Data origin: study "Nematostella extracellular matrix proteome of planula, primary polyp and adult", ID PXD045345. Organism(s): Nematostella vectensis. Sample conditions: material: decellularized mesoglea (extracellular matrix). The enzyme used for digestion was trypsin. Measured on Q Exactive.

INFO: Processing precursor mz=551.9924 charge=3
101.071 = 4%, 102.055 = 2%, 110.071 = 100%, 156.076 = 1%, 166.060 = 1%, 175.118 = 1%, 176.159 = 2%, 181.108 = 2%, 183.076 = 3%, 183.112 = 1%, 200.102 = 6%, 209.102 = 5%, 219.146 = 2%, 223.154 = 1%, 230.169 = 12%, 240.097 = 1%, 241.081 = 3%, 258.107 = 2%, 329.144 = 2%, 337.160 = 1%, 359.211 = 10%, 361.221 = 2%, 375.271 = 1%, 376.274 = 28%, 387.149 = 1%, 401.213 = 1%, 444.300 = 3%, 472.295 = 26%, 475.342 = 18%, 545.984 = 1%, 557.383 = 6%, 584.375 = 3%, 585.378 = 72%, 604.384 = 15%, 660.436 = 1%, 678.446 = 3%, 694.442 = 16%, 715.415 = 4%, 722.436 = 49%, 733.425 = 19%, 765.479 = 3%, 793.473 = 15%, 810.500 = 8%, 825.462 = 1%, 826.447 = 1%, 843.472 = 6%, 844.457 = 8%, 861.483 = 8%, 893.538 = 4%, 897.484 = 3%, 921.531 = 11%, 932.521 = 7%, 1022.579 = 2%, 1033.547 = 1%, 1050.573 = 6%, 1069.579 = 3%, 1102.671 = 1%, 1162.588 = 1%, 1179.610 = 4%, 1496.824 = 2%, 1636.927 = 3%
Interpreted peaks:
| m/z | ion |
|---|---|
| 376.274 | y1 +K[TMT6plex] |
| 475.342 | y2 +V |
| 604.384 | y3 +E |
| 733.425 | y4 +E |
| 861.483 | y5 +Q |
| 932.521 | y6 +A |
| 1069.579 | y7 +H |
| 359.211 | b1 +[TMT6plex]-E |
| 472.295 | b2 +L |
| 585.378 | b3 +L |
| 722.436 | b4 +H |
| 793.473 | b5 +A |
| 921.531 | b6 +Q |
| 1050.573 | b7 +E |
| 1179.610 | b8 +E |
| 715.415 | y4-18 |
| 843.472 | y5-18 |
| 844.457 | y5-17 |
| 1033.547 | b7-17 |
| 1162.588 | b8-17 |
| 444.300 | a2 |
| 557.383 | a3 |
| 694.442 | a4 |
| 765.479 | a5 |
| 893.538 | a6 |
| 1022.579 | a7 |
| 545.984 | p-18^3 |
| 181.108 | int(HA-28) |
| 200.102 | int(AQ) |
| 209.102 | int(HA) |
| 240.097 | int(QE-18) |
| 258.107 | int(QE) |
| 329.144 | int(AQE) |
| 337.160 | int(HAQ) |
| 387.149 | int(QEE) |
| 101.071 | imm(Q) |
| 102.055 | imm(E) |
| 110.071 | imm(H) |
| 230.169 | intact tag |
Likeliest peptide: [TMT6plex]-ELLHAQEEVK[TMT6plex]
Confidence in the match: 99%
Other candidates: none
Mods: a TMT 6/10/11-plex tag on the N-terminus and a TMT 6/10/11-plex tag on K10 | Calculated monoisotopic mass: 1652.9503 Da | Precursor mass error: +3.1 ppm | Intensity explained: 91% | Bonds covered: 9 of 9 | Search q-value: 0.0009 | Neutral mass: 1652.955 Da | Residues whose order the peaks leave open: none